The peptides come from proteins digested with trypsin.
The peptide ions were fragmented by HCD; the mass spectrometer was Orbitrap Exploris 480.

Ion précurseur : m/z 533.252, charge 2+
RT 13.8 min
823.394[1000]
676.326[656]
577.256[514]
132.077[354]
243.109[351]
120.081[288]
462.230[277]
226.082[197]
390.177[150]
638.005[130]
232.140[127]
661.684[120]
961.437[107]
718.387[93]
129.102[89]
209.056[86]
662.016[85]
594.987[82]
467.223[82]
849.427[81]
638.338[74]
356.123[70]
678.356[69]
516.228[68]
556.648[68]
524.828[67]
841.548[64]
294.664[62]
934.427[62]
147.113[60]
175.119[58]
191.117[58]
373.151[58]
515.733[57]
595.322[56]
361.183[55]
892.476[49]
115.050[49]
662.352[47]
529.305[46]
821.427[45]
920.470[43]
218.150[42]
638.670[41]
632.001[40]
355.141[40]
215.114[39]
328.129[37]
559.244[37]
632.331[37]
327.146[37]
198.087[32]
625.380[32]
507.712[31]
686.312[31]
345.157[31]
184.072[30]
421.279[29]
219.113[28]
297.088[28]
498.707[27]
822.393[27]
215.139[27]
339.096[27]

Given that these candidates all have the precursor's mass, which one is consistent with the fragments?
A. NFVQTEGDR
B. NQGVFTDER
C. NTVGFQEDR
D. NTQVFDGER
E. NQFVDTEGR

E, peptide NQFVDTEGR. Matching the b and y ions to the spectrum gives 3 for A, 3 for B, 1 for C, 2 for D and 9 for E.

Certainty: 0.99
Explained peaks: 823.394 [y7] | 676.326 [y6] | 577.256 [y5] | 243.109 [b2] | 120.081 [immonium F] | 462.230 [y4] | 226.082 [b2-NH3] | 390.177 [b3] | 232.140 [y2] | 467.223 [y8-H2O²⁺] | 934.427 [y8-NH3] | 175.119 [y1] | 373.151 [b3-NH3] | 361.183 [y3] | 215.114 [a2] | 559.244 [y5-H2O]